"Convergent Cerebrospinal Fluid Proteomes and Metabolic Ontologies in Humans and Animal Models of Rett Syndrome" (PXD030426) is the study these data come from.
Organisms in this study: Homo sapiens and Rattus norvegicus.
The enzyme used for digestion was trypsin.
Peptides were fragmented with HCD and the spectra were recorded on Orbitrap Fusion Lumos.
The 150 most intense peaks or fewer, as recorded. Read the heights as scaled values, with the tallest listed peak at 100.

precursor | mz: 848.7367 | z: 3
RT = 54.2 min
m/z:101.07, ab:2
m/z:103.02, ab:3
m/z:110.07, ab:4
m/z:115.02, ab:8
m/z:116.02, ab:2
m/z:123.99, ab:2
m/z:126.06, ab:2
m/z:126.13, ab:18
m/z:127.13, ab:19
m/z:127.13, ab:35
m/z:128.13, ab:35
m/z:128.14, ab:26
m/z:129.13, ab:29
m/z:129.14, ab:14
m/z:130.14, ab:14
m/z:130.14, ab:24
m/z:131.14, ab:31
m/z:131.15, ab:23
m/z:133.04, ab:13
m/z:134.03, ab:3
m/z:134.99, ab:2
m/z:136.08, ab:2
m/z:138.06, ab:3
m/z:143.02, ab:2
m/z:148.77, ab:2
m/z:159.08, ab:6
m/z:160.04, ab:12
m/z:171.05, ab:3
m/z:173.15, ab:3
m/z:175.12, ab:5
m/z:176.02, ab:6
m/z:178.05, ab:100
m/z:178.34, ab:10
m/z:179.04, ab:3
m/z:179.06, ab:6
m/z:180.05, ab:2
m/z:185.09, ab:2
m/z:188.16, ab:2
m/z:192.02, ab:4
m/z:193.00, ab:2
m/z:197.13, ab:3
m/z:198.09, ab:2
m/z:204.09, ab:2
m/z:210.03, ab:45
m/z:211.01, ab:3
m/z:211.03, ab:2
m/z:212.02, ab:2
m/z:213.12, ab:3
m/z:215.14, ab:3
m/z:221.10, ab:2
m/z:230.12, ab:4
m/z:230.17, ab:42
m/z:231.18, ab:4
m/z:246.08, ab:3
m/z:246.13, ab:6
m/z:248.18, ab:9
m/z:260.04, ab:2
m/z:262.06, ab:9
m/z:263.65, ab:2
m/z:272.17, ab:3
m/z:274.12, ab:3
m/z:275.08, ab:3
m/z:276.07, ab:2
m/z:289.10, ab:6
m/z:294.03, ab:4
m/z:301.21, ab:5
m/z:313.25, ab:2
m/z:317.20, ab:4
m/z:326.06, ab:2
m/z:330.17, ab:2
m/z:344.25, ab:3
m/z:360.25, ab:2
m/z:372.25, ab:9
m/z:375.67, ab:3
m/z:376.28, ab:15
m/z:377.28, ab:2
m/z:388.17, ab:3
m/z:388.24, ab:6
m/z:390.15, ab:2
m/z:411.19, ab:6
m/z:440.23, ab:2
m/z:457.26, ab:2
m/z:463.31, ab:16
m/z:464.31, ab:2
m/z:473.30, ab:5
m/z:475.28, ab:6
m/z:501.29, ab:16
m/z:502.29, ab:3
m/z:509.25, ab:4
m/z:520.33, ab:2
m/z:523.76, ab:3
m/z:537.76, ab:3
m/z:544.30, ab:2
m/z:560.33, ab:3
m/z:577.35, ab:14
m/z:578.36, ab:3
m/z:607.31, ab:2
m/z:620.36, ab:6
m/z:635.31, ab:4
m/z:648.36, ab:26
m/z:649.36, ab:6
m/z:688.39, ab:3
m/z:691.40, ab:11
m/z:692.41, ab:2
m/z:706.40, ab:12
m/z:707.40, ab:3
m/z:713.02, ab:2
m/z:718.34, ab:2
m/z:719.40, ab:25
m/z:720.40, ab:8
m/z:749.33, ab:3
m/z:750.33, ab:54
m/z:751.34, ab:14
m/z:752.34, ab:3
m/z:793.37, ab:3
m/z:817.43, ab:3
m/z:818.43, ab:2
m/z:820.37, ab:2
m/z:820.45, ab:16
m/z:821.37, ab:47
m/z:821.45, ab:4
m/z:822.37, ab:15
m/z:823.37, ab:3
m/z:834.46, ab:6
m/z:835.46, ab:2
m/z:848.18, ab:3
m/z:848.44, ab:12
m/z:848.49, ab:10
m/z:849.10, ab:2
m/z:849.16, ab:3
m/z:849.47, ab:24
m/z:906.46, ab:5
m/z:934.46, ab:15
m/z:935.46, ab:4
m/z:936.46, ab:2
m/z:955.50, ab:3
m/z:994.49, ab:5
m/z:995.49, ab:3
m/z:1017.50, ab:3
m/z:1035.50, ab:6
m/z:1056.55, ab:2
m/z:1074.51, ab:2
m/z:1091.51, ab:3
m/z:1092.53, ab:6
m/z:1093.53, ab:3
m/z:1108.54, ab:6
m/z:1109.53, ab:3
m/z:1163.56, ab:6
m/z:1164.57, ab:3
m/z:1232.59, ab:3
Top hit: [TMT6plex]-SASC[Carbamidomethyl]DALTGAC[Carbamidomethyl]LNC[Carbamidomethyl]QENSK[TMT6plex] (99%)
Elemental formula: C95[13C]8H172N28[15N]2O38S3 | Calculated monoisotopic mass: 2543.1820 Da | Precursor mass error: +2.5 ppm | Intensity explained: 54% | Cleavages seen: 17 of 18 | Protein match: Multiple epidermal growth factor-like domains protein 9 (MEGF9, Q9H1U4) | Protein's organism: Homo sapiens | Observed mass: 2543.188 Da
Marked peaks:
- imm. Q, 101.07
- tag reporter, 126.13
- tag reporter, 127.13
- tag reporter, 127.13
- tag reporter, 128.13
- tag reporter, 128.14
- tag reporter, 129.13
- tag reporter, 129.14
- tag reporter, 130.14
- tag reporter, 130.14
- tag reporter, 131.14
- tag reporter, 131.15
- imm. C(cam), 133.04
- int. TGA, 230.12
- cleaved tag, 230.17
- cleaved tag 13C, 231.18
- int. GAC[Carbamidomethyl], 289.10
- b1, 317.20
- a2, 360.25
- y1, 376.28
- y1 13C, 377.28
- int. C[Carbamidomethyl]LN, 388.17
- b2, 388.24
- int. TGAC[Carbamidomethyl], 390.15
- y2, 463.31
- y2 13C, 464.31
- b3, 475.28
- y3-17, 560.33
- y3, 577.35
- y3 13C, 578.36
- a4, 607.31
- b4, 635.31
- y4-18, 688.39
- y4, 706.40
- y4 13C, 707.40
- b5, 750.33
- b5 13C, 751.34
- b5 13C2, 752.34
- a6, 793.37
- y5-17, 817.43
- y5-17 13C, 818.43
- b6, 821.37
- b6 13C, 822.37
- b6 13C2, 823.37
- y5, 834.46
- y5 13C, 835.46
- a7, 906.46
- b7, 934.46
- b7 13C, 935.46
- b7 13C2, 936.46
- y6, 994.49
- y6 13C, 995.49
- b8-18, 1017.50
- b8, 1035.50
- b9-18, 1074.51
- y7-17, 1091.51
- b9, 1092.53
- b9 13C, 1093.53
- y7, 1108.54
- y7 13C, 1109.53
- b10, 1163.56
- b10 13C, 1164.57